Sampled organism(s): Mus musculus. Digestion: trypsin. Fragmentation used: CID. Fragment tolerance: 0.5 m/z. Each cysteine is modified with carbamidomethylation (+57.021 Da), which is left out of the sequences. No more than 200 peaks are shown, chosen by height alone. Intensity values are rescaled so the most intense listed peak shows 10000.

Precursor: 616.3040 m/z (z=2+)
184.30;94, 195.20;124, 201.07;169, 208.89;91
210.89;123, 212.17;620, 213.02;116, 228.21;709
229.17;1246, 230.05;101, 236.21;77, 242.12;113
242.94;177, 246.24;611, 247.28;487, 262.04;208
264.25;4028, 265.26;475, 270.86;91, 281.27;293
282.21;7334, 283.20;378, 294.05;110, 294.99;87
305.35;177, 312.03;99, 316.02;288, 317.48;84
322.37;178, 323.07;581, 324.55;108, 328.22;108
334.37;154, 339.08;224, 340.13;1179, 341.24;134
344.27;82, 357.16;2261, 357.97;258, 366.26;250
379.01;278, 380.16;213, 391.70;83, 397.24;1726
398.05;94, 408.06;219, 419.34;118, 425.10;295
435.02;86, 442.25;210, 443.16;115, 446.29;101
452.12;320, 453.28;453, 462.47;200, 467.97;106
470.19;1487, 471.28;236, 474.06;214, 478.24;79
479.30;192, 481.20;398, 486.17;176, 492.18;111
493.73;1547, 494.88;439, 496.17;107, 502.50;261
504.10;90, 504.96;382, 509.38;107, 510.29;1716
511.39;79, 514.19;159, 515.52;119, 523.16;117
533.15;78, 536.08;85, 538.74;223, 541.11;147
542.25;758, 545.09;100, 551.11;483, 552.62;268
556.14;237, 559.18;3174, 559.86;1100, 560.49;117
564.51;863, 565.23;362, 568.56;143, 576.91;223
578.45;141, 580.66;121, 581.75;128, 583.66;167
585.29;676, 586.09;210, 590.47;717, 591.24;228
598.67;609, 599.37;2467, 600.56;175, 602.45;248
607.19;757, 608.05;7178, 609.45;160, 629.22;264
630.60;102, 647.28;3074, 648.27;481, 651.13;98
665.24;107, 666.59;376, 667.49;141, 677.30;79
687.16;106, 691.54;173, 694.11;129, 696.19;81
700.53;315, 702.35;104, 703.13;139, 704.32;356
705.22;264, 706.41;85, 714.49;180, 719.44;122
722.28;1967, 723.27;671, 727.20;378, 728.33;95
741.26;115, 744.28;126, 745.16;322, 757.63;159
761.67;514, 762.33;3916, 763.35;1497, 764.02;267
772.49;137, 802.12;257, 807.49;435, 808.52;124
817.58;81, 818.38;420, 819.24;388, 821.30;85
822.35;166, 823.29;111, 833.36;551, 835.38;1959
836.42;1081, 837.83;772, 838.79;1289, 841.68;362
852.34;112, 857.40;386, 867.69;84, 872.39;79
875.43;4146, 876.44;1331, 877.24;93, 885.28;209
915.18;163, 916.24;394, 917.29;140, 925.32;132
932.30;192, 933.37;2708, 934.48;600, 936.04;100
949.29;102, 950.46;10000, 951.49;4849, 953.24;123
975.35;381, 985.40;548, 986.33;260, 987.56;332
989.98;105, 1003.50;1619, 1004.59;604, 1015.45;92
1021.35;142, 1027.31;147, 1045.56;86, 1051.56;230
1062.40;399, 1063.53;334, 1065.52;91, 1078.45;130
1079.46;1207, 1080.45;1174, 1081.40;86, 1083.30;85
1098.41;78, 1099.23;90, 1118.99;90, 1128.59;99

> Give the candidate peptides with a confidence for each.
NNQIDHIDEK[Label:13C(6)]
Assignment confidence: near certain, 99%

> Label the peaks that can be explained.
b8+ 950.46, y2+ 282.21, b8+ 13C 951.49, y7+ 875.43, y6+ 762.33, y9++ 559.18, y5+ 647.28, b8-NH3+ 933.37, b3+ 357.16, b6+ 722.28, b7+ 835.38, y3+ 397.24, y4+ 510.29, y8+ 1003.50, y6+ 13C 763.35, b4+ 470.19, y7+ 13C 876.44, b2+ 229.17, b9+ 1079.46, b3-NH3+ 340.13, b7+ 13C 836.42, b5+ 585.29, b6+ 13C 723.27, y8+ 13C 1004.59, b8-NH3+ 13C 934.48, y5+ 13C 648.27, b4-NH3+ 453.28, b7-NH3+ 818.38, b9-NH3+ 1062.40, y7-H2O+ 857.40, b6-H2O+ 704.32, b9-NH3+ 13C 1063.53, b4-H2O+ 452.12, b3+ 13C 357.97, b4+ 13C 471.28, b3-H2O+ 339.08, a4+ 442.25, y3+ 13C 398.05, y4+ 13C 511.39

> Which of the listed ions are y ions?
y2, y3, y4, y5, y6, y7, y8 and y9.

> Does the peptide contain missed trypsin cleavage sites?
There are none.